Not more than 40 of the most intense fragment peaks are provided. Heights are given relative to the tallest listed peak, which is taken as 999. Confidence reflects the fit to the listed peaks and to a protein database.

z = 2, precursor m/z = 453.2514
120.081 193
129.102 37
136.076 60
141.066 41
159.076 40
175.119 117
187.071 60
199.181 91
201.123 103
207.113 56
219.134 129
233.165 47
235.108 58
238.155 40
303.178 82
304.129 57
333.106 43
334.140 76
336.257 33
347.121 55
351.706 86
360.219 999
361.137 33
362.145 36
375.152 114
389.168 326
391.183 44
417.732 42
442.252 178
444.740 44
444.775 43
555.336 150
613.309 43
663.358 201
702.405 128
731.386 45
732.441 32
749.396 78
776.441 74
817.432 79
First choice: ADFIRAGR
Match confidence: very strong
Modified residues: none | Theoretical neutral mass: 904.4879 Da | Bonds covered: 5 of 7 | Source protein: Glycine amidinotransferase, mitochondrial (GATM, P50440) | Species: Homo sapiens | Measured neutral mass: 904.488 Da
Explained peaks: 120.081 is F immonium, 159.076 is a2, 175.119 is y1, 187.071 is b2, 303.178 is y3, 334.140 is b3, 351.706 is y6-NH3++, 360.219 is y6++, 417.732 is y7++, 442.252 is y4-NH3, 444.740 is precursor-NH3++, 555.336 is y5-NH3, 702.405 is y6-NH3, 731.386 is b7, 817.432 is y7-NH3

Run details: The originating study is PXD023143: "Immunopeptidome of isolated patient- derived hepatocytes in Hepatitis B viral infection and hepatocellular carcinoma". Taxonomy: Homo sapiens. Experimental condition: extract: HLA-I bound peptides (immunoprecipitation). No digest: the peptides were measured without adding a protease. Fragment spectra were generated by HCD and measured on Orbitrap Fusion Lumos.